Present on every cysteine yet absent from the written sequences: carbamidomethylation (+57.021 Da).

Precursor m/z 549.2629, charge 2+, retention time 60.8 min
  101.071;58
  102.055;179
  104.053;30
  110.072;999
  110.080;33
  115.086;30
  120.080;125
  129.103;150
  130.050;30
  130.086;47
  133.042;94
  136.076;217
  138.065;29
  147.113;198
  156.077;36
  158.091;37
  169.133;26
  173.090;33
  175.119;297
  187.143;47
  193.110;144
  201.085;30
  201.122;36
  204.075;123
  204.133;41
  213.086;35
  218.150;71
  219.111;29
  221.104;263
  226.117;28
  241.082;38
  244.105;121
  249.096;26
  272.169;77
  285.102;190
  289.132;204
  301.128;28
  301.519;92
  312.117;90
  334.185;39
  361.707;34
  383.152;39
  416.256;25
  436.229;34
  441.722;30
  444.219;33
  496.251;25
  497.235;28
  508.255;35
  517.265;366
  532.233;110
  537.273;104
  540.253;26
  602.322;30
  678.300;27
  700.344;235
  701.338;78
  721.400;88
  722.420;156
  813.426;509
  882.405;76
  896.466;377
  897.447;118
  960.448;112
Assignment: HM[+15.9949]IYTFGGR
Confidence in the match: 99%
PTMs: oxidation on M2
Chemical formula: C49H72N14O13S
Theoretical neutral mass: 1096.5124 Da
Explained intensity: 55%
Measured neutral mass: 1096.511 Da
Residues the ladder does not order: F6-G8
Peak identities:
  101.071;58 "unassigned"
  102.055;179 "unassigned"
  104.053;30 "immonium M"
  110.072;999 "immonium H"
  110.080;33 "unassigned"
  115.086;30 "unassigned"
  120.080;125 "immonium F"
  129.103;150 "unassigned"
  130.050;30 "unassigned"
  130.086;47 "unassigned"
  133.042;94 "unassigned"
  136.076;217 "immonium Y"
  138.065;29 "unassigned"
  147.113;198 "unassigned"
  156.077;36 "unassigned"
  158.091;37 "y(1)-NH3"
  169.133;26 "unassigned"
  173.090;33 "unassigned"
  175.119;297 "y(1)"
  187.143;47 "unassigned"
  193.110;144 "unassigned"
  201.085;30 "unassigned"
  201.122;36 "unassigned"
  204.075;123 "unassigned"
  204.133;41 "unassigned"
  213.086;35 "unassigned"
  218.150;71 "unassigned"
  219.111;29 "unassigned"
  221.104;263 "b(2)-CH4SO"
  226.117;28 "unassigned"
  241.082;38 "unassigned"
  244.105;121 "unassigned"
  249.096;26 "unassigned"
  272.169;77 "unassigned"
  285.102;190 "b(2)"
  289.132;204 "unassigned"
  301.128;28 "unassigned"
  301.519;92 "unassigned"
  312.117;90 "unassigned"
  334.185;39 "unassigned"
  361.707;34 "unassigned"
  383.152;39 "unassigned"
  416.256;25 "unassigned"
  436.229;34 "y(4)"
  441.722;30 "unassigned"
  444.219;33 "unassigned"
  496.251;25 "unassigned"
  497.235;28 "unassigned"
  508.255;35 "unassigned"
  517.265;366 "parent-CH4SO^2"
  532.233;110 "unassigned"
  537.273;104 "y(5)"
  540.253;26 "parent-H2O^2"
  602.322;30 "unassigned"
  678.300;27 "unassigned"
  700.344;235 "y(6)"
  701.338;78 "unassigned"
  721.400;88 "unassigned"
  722.420;156 "unassigned"
  813.426;509 "y(7)"
  882.405;76 "unassigned"
  896.466;377 "y(8)-CH4SO"
  897.447;118 "unassigned"
  960.448;112 "y(8)"

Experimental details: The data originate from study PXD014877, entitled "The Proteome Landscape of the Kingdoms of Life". The proteins were cleaved with trypsin. MS/MS on Q Exactive, fragmentation by HCD.